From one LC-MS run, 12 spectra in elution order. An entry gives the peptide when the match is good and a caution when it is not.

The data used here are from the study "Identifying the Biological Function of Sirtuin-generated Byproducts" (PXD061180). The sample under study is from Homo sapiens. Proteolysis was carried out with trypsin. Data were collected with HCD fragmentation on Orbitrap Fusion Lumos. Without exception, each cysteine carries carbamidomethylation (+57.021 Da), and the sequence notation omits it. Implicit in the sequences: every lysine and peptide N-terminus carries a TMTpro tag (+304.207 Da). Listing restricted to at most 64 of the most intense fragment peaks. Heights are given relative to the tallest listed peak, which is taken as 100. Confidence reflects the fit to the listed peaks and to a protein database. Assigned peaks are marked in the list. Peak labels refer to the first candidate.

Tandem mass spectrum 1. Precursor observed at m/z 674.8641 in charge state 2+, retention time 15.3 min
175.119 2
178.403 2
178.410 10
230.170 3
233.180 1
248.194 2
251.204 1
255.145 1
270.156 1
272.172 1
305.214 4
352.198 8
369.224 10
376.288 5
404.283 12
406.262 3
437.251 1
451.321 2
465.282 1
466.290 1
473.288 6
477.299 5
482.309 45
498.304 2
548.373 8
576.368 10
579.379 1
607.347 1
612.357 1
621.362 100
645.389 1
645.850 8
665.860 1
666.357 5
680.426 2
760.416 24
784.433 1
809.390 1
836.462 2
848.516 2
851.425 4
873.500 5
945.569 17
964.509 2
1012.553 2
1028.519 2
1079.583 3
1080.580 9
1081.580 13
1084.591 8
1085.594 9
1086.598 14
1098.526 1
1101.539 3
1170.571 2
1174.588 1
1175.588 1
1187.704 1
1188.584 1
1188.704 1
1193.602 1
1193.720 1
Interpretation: no reliable match

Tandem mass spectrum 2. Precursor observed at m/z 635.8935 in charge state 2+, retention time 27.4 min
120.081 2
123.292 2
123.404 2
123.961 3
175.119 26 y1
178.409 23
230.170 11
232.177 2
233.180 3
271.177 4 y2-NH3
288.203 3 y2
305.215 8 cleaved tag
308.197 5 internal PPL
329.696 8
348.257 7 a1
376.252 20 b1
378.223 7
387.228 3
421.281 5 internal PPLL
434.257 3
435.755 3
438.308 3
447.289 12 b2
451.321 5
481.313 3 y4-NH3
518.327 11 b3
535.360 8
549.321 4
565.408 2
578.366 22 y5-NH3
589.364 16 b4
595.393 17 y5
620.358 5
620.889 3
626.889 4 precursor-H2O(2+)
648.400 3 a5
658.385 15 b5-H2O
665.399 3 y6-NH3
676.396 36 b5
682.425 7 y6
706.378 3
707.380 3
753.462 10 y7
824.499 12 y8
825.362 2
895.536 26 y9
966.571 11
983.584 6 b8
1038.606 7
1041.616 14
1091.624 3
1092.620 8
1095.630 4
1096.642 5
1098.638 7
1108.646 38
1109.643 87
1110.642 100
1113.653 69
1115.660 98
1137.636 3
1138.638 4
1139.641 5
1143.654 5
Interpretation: AAAASPPLLR
Est. probability: 0.99
Chemical formula: C51[13C]7H100N14[15N]2O15; Precursor mass error: -0.4 ppm; From protein: Synaptic vesicle membrane protein VAT-1 homolog (VAT1, Q99536); Protein positions: 40-49; Specificity: one end was not made by the enzyme

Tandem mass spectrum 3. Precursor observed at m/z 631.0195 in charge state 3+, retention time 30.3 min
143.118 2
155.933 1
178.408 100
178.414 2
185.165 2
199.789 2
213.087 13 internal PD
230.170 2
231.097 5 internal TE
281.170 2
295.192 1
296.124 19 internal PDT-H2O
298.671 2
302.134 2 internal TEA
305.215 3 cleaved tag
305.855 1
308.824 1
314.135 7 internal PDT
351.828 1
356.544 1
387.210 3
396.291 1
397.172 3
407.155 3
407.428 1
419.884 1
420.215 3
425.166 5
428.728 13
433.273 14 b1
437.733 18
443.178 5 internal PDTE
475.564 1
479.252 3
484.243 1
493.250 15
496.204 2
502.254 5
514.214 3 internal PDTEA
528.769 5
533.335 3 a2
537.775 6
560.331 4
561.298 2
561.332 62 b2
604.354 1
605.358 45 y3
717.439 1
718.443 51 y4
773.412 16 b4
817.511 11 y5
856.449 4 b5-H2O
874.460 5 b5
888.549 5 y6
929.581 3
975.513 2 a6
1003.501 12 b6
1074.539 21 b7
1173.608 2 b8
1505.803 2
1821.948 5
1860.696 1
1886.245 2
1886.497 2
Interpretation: QQPDTEAVLN[-17.0265]GK
Est. probability: 0.75

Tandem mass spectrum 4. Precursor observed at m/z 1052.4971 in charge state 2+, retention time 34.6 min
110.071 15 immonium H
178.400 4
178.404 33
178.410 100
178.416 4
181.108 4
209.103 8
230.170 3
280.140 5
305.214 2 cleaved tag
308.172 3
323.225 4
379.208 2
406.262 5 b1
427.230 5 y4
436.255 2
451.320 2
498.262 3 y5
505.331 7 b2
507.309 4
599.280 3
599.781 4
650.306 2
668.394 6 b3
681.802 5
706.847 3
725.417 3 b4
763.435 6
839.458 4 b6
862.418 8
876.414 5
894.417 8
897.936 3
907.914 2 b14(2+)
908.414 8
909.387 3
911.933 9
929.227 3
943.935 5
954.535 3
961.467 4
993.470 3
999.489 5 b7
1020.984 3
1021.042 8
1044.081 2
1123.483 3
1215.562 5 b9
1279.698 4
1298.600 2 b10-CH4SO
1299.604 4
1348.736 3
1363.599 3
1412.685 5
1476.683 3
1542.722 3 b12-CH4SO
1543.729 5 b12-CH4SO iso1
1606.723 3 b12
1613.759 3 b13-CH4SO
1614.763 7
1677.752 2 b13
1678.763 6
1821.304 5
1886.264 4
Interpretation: TVYGGGCSEM[+15.9949]LMAHAVT
Est. probability: 0.95
Other contenders: TVYGGGCSEMLM[+15.9949]AHAVT, 0.05
The peaks do not settle the modification site.
Chemical formula: C82[13C]7H143N21[15N]2O29S3; Precursor mass error: +1.7 ppm; From protein: T-complex protein 1 subunit beta (CCT2, P78371); Protein positions: 406-422; Specificity: one end was not made by the enzyme

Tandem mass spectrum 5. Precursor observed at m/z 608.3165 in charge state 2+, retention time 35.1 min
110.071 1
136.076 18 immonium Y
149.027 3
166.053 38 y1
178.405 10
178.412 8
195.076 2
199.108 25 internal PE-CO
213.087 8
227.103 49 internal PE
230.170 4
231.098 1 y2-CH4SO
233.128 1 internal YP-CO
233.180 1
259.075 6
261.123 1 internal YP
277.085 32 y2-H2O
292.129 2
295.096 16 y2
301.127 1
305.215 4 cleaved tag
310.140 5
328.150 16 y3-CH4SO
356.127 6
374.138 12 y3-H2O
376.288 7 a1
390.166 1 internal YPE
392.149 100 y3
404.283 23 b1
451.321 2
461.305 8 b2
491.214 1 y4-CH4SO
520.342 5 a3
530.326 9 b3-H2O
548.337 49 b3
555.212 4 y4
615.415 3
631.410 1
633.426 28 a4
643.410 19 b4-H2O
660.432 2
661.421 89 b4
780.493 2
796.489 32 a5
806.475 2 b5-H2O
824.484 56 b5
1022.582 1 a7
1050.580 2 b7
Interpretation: VGSLYPEM[+15.9949]
Est. probability: 0.99
Chemical formula: C48[13C]7H87N9[15N]2O17S; Precursor mass error: +0.6 ppm; From protein: Dynactin subunit 1 (DCTN1, Q14203); Protein positions: 685-692; Specificity: one end was not made by the enzyme

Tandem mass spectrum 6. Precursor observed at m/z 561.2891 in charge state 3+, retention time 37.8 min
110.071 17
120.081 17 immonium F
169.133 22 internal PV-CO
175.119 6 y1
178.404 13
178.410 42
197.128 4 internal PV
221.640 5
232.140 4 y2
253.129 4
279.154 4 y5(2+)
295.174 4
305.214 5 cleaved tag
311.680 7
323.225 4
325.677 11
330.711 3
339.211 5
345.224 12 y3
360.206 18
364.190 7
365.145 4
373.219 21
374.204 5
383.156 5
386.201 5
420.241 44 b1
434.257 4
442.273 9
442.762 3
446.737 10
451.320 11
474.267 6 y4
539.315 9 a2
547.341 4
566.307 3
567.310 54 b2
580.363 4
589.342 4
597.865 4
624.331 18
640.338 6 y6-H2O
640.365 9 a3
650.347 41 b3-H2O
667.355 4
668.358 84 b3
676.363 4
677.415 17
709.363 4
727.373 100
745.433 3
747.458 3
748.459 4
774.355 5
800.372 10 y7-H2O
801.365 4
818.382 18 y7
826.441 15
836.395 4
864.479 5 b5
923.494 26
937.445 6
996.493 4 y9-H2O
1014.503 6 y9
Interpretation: DFTPVCTT[-18.0106]ELGR
Est. probability: 0.50
Other contenders: DFTPVCT[-18.0106]TELGR, 0.40
The peaks do not settle the modification site.
From protein: Peroxiredoxin-6 (PRDX6, P30041); Protein positions: 42-53

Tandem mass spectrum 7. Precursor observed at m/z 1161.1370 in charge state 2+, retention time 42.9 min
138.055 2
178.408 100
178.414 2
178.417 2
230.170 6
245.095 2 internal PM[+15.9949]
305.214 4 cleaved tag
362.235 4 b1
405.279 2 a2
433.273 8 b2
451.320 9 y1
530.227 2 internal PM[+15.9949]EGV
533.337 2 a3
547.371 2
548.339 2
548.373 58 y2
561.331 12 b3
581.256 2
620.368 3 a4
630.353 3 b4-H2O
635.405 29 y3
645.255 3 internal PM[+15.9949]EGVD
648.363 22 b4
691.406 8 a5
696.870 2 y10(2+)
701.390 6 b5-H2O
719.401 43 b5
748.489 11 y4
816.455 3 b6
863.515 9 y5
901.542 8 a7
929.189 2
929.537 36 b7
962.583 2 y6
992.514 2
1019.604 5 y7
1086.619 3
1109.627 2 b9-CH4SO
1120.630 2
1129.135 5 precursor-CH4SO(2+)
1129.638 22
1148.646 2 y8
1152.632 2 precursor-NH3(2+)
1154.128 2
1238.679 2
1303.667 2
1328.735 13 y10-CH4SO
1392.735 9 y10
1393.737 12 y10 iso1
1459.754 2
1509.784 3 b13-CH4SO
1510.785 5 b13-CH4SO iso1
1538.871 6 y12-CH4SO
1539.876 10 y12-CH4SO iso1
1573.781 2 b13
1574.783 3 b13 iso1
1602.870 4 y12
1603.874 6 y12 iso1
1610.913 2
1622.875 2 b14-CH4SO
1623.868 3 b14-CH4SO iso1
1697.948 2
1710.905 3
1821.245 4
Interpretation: GAQSAPLPM[+15.9949]EGVDISPK
Est. probability: 0.98
Chemical formula: C89[13C]14H171N21[15N]4O32S; Precursor mass error: +0.0 ppm; From protein: Peptidyl-prolyl cis-trans isomerase FKBP4 (FKBP4, Q02790); Protein positions: 12-28; Specificity: one end was not made by the enzyme

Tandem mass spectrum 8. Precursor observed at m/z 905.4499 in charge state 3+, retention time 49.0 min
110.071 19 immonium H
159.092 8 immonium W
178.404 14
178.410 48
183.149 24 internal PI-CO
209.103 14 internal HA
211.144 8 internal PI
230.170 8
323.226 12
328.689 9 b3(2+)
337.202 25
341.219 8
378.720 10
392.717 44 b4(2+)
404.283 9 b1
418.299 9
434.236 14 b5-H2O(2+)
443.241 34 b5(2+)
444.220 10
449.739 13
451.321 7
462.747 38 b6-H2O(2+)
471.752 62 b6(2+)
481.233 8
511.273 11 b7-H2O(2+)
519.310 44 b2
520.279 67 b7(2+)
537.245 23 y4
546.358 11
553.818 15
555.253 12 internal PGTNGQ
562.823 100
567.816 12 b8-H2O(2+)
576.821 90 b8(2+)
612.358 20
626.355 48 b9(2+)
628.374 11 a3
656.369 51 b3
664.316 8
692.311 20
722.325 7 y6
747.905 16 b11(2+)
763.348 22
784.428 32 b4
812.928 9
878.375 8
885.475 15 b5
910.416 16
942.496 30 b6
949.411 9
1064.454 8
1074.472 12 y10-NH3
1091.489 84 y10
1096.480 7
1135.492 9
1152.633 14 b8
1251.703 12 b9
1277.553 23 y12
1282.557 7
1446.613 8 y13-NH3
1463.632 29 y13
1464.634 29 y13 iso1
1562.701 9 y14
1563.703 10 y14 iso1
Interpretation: VDHQTGPIVWGEPGTNGQHAFY
Est. probability: 0.99
Chemical formula: C117[13C]7H177N31[15N]2O36; Precursor mass error: +2.5 ppm; From protein: Glucose-6-phosphate isomerase (GPI, P06744); Protein positions: 371-392; Specificity: one end was not made by the enzyme

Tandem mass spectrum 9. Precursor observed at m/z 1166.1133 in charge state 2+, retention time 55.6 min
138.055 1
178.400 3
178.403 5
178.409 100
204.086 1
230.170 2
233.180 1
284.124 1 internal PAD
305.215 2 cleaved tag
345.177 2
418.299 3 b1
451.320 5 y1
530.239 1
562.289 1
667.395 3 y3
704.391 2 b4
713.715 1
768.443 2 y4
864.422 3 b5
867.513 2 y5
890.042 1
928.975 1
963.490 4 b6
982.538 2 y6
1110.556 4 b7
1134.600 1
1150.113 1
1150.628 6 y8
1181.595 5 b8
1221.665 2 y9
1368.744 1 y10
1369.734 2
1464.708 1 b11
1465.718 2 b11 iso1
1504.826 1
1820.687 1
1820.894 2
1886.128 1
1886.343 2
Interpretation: LGNN[+0.9840]CVFAPADVTSEK
Est. probability: 0.55
Other contenders: LGN[+0.9840]NCVFAPADVTSEK, 0.40
The peaks do not settle the modification site.
From protein: 3-hydroxyacyl-CoA dehydrogenase type-2 (HSD17B10, Q99714); Protein positions: 54-69

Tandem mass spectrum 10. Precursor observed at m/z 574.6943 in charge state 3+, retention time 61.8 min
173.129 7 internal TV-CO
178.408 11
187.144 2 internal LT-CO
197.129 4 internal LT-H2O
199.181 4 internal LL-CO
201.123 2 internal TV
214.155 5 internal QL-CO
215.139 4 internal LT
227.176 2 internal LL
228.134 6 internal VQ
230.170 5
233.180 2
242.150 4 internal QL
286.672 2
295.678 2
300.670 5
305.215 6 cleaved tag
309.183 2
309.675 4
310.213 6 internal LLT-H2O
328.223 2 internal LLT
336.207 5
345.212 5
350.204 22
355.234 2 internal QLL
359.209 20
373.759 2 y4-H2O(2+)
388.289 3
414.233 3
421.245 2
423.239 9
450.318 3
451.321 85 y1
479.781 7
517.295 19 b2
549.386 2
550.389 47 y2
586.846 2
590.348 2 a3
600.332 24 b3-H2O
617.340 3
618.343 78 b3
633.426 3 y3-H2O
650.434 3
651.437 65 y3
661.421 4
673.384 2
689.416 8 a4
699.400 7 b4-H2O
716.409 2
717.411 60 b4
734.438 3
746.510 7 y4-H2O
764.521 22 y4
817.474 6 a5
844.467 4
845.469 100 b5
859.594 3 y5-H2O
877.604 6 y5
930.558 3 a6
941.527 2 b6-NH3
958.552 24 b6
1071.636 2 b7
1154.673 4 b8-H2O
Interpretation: PDTVQLLTVK
Est. probability: 0.99
Chemical formula: C66[13C]14H138N14[15N]4O22; Precursor mass error: +1.5 ppm; From protein: A-kinase anchor protein 12 (AKAP12, Q02952); Protein positions: 193-202

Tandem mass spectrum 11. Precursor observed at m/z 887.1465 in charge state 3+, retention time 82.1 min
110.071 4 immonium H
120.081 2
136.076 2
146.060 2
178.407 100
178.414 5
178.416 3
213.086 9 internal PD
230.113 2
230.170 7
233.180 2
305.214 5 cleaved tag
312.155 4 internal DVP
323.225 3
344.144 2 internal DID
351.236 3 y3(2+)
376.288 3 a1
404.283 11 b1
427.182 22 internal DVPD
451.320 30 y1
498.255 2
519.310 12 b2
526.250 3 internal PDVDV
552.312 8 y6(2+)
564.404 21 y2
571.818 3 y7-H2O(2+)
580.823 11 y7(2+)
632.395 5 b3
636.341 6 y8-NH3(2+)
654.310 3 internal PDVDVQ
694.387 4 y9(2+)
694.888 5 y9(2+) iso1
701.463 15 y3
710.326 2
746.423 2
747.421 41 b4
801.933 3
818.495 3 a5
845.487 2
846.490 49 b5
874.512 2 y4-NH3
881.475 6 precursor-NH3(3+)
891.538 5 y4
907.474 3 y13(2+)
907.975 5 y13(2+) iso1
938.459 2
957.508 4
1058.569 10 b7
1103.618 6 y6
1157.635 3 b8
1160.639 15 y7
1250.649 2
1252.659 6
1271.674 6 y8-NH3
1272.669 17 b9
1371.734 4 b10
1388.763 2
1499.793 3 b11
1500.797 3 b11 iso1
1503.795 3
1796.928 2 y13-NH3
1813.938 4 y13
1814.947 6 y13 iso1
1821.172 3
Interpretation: VDIDVPDVDVQGPDW[+3.9949]HLK
Est. probability: 0.90
Chemical formula: C107[13C]14H189N25[15N]4O37; Precursor mass error: +1.0 ppm; From protein: Neuroblast differentiation-associated protein AHNAK (AHNAK, Q09666)

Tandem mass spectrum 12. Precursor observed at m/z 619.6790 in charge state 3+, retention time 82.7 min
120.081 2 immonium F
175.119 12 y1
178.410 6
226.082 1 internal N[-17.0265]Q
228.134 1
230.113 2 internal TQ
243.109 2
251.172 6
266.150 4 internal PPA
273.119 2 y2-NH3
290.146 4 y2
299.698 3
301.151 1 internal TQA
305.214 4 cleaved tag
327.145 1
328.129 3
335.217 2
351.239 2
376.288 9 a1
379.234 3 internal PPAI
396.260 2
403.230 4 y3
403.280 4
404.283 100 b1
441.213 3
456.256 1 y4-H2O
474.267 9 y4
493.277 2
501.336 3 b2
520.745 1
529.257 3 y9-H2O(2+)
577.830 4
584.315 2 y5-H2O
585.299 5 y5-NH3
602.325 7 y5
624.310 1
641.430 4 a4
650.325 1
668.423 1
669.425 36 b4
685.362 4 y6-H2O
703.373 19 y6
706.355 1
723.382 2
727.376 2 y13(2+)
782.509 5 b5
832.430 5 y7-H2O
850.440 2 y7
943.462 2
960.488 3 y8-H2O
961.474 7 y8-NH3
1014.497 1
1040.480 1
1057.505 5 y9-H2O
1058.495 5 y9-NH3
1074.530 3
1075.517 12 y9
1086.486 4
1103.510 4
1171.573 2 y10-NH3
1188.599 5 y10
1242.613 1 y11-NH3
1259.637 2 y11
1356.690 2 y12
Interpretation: VPPAIN[-17.0265]QFTQALDR
Est. probability: 0.40
Other contenders: VPPAINQ[-17.0265]FTQALDR, 0.30
The peaks do not settle the modification site.